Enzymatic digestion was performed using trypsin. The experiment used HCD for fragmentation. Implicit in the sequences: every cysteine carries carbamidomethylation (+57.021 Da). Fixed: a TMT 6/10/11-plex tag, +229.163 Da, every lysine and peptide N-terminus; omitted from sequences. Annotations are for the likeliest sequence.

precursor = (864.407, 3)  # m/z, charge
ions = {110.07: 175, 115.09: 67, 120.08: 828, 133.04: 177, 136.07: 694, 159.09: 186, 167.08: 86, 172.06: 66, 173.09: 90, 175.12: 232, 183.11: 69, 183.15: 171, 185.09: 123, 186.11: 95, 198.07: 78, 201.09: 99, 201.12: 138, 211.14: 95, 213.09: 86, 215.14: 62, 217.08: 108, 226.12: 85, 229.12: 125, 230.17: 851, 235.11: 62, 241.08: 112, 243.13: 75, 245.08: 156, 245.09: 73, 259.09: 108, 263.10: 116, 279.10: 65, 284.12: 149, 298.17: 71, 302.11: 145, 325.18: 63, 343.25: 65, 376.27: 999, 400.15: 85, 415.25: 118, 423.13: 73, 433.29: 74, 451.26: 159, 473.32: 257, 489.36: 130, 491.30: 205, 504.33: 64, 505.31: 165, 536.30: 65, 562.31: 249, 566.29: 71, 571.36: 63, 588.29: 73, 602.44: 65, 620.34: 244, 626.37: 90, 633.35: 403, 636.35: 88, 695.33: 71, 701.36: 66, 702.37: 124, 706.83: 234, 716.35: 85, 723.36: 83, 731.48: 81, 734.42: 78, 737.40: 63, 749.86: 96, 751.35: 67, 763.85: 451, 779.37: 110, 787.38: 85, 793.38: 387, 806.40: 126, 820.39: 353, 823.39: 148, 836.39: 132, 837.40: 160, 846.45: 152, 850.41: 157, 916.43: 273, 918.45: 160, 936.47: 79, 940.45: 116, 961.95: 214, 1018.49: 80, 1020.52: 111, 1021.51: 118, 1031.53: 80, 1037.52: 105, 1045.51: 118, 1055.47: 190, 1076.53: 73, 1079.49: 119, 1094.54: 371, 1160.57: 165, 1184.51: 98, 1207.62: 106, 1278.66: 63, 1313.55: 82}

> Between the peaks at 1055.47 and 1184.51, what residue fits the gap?
A difference of 129.04 is observed; it matches glutamate (E), residue mass 129.04.

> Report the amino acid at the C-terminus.
R (arginine).

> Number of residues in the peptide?
It has 20 residues.

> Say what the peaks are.
175.12 y1 +R, 451.26 y3 +YL, 566.29 y4 +D, 695.33 y5 +E, 823.39 y6 +Q, 936.47 y7 +I, 1037.52 y8 +T, 1094.54 y9 +G, 1207.62 y10 +I, 1278.66 y11 +A, 415.25 b2 +NA, 562.31 b3 +F, 633.35 b4 +A, 793.38 b5 +C, 940.45 b6 +F, 1055.47 b7 +D, 1184.51 b8 +E, 1313.55 b9 +E, 1076.53 y9-H2O, 423.13 int. CFD, 120.08 immonium F, 133.04 immonium C(cam), 136.07 immonium Y, 230.17 whole tag

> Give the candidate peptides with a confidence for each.
NAFACFDEEAIGTIQEDYLR
How sure: 99%

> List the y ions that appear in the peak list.
y1, y3, y4, y5, y6, y7, y8, y9, y10 and y11.